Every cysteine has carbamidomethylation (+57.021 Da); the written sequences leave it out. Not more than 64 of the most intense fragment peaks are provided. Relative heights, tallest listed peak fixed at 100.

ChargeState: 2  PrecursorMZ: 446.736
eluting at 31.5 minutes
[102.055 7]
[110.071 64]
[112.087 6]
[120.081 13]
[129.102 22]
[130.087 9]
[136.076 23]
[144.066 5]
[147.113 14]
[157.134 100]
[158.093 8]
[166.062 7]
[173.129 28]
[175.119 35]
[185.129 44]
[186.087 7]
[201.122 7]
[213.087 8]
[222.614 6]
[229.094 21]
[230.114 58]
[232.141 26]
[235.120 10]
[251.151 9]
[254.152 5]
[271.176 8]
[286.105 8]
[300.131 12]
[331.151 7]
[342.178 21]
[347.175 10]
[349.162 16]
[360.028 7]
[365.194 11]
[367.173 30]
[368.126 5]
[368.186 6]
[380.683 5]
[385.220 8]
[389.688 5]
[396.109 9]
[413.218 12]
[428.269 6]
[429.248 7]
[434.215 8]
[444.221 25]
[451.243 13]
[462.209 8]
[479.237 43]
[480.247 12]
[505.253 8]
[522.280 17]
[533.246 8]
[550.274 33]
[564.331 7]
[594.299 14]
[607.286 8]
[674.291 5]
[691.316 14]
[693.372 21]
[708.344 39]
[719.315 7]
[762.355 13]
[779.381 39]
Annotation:
- a2+, 157.134
- immonium H, 110.071
- y2+, 230.114
- b2+, 185.129
- internal-NNIH, 479.237
- y6+, 708.344
- y7+, 779.381
- y3+, 367.173
- internal-NN, 229.094
- internal-NNI, 342.178
- y3-H2O+, 349.162
- y5+, 594.299
- y6-NH3+, 691.316
- y7-NH3+, 762.355
- b4+, 413.218
- internal-ANN, 300.131
- internal-NIH, 365.194
- internal-HP, 235.120
- internal-IH, 251.151
- a3+, 271.176
- a4+, 385.220
- internal-AN-CO, 158.093
- y2-NH3+, 213.087
- internal-AN, 186.087
Peptide candidates: {"LANNIHPN": "very strong, 99%"}
Modifications: none; Formula: C38H61N13O12; Calculated mass: 891.4563 Da; Explained intensity: 57%; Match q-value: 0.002; Protein: Transgelin (732906, Q1HQ70); Measured neutral mass: 891.457 Da

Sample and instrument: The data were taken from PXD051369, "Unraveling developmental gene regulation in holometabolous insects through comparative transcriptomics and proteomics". The biological material was derived from Bombyx mori. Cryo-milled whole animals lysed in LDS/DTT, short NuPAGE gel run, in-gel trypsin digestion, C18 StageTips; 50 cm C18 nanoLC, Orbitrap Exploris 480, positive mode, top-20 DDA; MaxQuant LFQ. The digesting enzyme was trypsin. The instrument in this experiment was Orbitrap Exploris 480; ions were fragmented by HCD.